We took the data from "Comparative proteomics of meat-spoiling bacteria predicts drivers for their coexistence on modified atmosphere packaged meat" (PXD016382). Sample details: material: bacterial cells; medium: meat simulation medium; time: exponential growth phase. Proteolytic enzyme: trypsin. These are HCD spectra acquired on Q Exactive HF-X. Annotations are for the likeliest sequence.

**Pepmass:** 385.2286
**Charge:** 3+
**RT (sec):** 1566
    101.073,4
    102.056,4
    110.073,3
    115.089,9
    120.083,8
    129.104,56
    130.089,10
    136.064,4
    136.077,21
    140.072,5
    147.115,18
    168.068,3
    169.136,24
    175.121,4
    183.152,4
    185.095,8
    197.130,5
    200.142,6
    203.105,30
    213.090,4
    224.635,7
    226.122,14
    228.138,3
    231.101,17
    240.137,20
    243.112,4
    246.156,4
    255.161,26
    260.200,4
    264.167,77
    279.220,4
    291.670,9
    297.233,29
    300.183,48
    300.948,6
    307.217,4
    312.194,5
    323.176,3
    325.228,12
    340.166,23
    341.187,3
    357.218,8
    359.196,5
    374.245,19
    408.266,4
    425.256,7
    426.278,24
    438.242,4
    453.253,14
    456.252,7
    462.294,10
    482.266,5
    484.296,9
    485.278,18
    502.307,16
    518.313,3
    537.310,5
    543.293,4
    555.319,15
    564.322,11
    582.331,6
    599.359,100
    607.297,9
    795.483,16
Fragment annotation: 147.115 y1 +K, 260.200 y2 +L, 374.245 y3 +N, 502.307 y4 +Q, 599.359 y5 +P, 300.183 y5^2, 795.483 y7 +PV, 462.294 y8^2 +K, 231.101 b2 +TE, 359.196 b3 +K, 456.252 b4 +P, 555.319 b5 +V, 129.104 y1-18, 130.089 y1-17, 357.218 y3-17, 484.296 y4-18, 485.278 y4-17, 582.331 y5-17, 291.670 y5-17^2, 213.090 b2-18, 341.187 b3-18, 438.242 b4-18, 537.310 b5-18, 203.105 a2, 169.136 PV-28 internal, 197.130 PV internal, 200.142 NL-28 internal, 226.122 PQ internal, 228.138 NL internal, 243.112 QN internal, 325.228 KPV internal, 340.166 PQN internal, 453.253 PQNL internal, 101.073 immonium Q, 102.056 immonium E
Best candidate: TEKPVPQNLK
Reliability: 0.99
Mods: none
Molecular formula: C51H88N14O16
Calculated monoisotopic mass: 1152.6503 Da
Precursor error: +11.9 ppm
Bond coverage: 8 of 9
Protein: CTP synthase (pyrG, A0AAW9JQY5)
Taxon: Carnobacterium maltaromaticum
Measured neutral mass: 1152.664 Da
Order not fixed by the main ion series: T1-E2